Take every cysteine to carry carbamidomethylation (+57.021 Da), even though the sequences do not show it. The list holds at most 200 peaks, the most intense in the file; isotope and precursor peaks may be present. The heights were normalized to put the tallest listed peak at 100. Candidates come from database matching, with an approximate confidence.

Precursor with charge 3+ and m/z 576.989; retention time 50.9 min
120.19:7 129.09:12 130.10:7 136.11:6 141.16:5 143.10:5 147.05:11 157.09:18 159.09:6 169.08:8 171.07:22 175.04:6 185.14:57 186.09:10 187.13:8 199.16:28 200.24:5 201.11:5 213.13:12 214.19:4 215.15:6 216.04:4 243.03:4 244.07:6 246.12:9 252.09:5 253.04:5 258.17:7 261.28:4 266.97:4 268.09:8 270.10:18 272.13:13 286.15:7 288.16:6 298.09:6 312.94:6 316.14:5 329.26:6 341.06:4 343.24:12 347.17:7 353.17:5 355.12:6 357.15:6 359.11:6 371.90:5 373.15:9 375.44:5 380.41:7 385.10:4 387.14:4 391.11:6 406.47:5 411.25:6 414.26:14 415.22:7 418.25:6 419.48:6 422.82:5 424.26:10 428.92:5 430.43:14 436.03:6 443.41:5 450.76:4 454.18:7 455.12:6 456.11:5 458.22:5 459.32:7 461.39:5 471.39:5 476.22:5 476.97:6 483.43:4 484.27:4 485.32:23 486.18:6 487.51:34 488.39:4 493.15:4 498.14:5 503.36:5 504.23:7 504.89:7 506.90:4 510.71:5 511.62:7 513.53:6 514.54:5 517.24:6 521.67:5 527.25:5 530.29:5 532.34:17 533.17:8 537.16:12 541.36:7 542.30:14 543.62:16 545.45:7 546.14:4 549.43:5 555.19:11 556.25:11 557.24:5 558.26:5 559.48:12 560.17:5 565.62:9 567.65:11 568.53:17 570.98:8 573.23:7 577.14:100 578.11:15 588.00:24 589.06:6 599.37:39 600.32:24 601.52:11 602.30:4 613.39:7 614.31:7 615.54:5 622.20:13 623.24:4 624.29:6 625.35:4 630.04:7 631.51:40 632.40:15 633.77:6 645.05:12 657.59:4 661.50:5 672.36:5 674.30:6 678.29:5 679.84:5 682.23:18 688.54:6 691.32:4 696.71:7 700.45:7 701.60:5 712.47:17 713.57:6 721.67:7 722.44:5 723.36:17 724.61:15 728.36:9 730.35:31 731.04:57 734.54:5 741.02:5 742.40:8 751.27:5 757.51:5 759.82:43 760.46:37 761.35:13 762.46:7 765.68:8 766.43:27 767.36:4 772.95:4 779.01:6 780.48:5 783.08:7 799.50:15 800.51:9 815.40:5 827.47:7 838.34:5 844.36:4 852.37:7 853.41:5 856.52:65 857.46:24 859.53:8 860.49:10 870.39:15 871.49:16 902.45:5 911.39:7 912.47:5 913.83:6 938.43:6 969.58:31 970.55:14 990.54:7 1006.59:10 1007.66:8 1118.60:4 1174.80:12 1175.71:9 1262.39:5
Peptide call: TPAPTSPAFVEVGKTVK
Probability correct: 0.99
Modifications: none | Chemical formula: C79H129N19O24 | Matched intensity: 27% | Bond coverage: 10 of 16 | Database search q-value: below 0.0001 | Observed mass: 1727.945 Da
Annotated peaks: [(631.51, "y6 or y12 2+"), (599.37, "b12 2+"), (760.46, "y7"), (487.51, "y14 3+"), (730.35, "y14 2+"), (969.58, "b10"), (199.16, "b2"), (766.43, "y15 2+"), (588.00, "y11 2+"), (485.32, "b10 2+"), (171.07, "a2"), (270.10, "b3"), (532.34, "y5"), (723.36, "b8"), (870.39, "b9"), (430.43, "y8 2+"), (970.55, "b10 13C"), (761.35, "y7 13C"), (129.09, "y1-H2O"), (147.05, "y1"), (555.19, "b6"), (1006.59, "y9"), (246.12, "y2"), (859.53, "y8"), (742.40, "b15 2+ or y7-H2O"), (533.17, "y5 13C"), (347.17, "y3"), (613.39, "y6-H2O"), (329.26, "y3-H2O"), (252.09, "b3-H2O")]

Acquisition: Enzymatic digestion was performed using trypsin. Note that the data were acquired on Orbitrap Fusion with HCD fragmentation. Expect fragment mass errors of up to 0.5 m/z.